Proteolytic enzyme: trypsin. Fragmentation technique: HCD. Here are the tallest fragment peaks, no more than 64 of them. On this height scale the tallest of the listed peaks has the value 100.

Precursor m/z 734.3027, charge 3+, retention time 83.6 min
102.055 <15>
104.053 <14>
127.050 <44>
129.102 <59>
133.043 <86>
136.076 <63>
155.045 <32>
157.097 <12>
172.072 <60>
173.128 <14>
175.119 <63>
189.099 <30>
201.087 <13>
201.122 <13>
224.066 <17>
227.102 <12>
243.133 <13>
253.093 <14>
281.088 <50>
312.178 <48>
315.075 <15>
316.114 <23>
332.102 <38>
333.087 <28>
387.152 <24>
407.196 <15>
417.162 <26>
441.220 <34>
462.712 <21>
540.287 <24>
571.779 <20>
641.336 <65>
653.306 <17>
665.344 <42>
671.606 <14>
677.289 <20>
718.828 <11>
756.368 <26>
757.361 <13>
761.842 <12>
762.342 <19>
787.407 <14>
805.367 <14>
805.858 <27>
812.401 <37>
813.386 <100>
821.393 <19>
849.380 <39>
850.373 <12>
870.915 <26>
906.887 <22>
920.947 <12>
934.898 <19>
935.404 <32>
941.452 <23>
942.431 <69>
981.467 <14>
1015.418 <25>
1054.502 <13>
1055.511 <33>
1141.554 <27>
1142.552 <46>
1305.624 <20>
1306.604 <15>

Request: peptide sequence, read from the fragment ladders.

In neutral form, the 3+ precursor at m/z 734.3027 has a mass of 2199.886 Da.

Take water plus a proton (19.018) as the start and read the y series from the C-terminus:
y1 175.119: +156.101 = R
y2 312.178: +137.059 = H
y3 441.220: +129.042 = E
y4 540.287: +99.067 = V
y5 641.336: +101.049 = T
y6 756.368: +115.032 = possibly D
y7 813.386: +57.018 = G
y8 942.431: +129.045 = E
y9 1055.511: +113.080 = L/I
y10 1142.552: +87.041 = S
y11 1305.624: +163.072 = Y
MH+ minus the last y ion: 895.27 = an unresolved gap

b-ion ladder, read starting at the N-terminus, from a single proton (1.007):
b2 172.072: +171.065 = a gap that may be G + N (this step gives no order)
b3 332.102: +160.030 = C(+57.02)

From b 332.102, y 1305.624 and the neutral mass: 564.17 = an unresolved gap

Sequence with mass gaps: {171.065}C[Carbamidomethyl]{564.17}YSLEG{115.032}TVEHR. L stands for leucine or isoleucine, which have the same mass.

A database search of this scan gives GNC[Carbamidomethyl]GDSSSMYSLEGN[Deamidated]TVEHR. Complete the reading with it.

GN accounts for the 171.065 gap (calc. 171.064).
GDSSSM accounts for the 564.17 gap (calc. 564.185).
N[Deamidated] accounts for the 115.032 gap (calc. 115.027).
The whole peptide comes to 2199.880 Da, against 2199.886 measured.

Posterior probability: 0.99
Fragment assignments: y1 175.12, y2 312.18, y3 441.22, y4 540.29, y5 641.34, y6 756.37, y7 813.39, y7(2+) 407.20, y8 942.43, y9 1055.51, y10 1142.55, y10(2+) 571.78, y11 1305.62, y11(2+) 653.31, y12(2+) 718.83, y13(2+) 762.34, y14(2+) 805.86, y15(2+) 849.38, y16(2+) 906.89, y17(2+) 935.40, y18(2+) 1015.42, b2 172.07, b3 332.10, y8-18(2+) 462.71, b2-17 155.05, b3-17 315.08, SL-28 internal 173.13, SL internal 201.12, LE internal 243.13, C[Carbamidomethyl]GD internal 333.09, immonium E 102.06, immonium M 104.05, immonium C(cam) 133.04, immonium Y 136.08